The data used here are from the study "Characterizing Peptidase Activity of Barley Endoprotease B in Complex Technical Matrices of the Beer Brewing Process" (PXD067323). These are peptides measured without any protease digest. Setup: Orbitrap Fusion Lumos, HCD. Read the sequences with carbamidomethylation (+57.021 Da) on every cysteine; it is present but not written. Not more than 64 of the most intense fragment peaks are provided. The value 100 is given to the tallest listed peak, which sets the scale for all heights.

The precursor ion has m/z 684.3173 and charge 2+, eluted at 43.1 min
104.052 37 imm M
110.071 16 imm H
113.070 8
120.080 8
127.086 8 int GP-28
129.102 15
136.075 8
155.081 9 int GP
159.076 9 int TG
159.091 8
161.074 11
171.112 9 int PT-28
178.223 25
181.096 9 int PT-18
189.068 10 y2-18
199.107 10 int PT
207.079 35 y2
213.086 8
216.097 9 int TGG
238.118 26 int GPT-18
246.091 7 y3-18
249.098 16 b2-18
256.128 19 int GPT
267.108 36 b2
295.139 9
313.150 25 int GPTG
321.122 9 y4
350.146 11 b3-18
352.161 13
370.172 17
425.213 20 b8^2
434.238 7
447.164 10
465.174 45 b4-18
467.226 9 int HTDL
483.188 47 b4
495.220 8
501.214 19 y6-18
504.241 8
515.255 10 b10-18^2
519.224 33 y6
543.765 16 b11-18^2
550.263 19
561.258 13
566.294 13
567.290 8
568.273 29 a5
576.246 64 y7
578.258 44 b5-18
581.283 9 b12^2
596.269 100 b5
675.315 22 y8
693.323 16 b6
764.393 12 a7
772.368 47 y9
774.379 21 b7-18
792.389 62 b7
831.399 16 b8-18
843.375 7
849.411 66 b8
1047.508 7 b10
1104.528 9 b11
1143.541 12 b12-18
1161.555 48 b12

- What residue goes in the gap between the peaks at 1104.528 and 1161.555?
  A difference of 57.027 is observed; it matches glycine (G), residue mass 57.021.

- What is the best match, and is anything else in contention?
  EHTDLPVGPTGGMG
Confidence: 99%

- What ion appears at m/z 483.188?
  The identity of the m/z 483.188 peak is b4: the first 4 residues (EHTD), charge 1+.

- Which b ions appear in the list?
  b2, b4, b5, b6, b7, b8, b10, b11 and b12.

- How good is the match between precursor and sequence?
  Against the calculated m/z of 684.3166, the error is +1.0 ppm.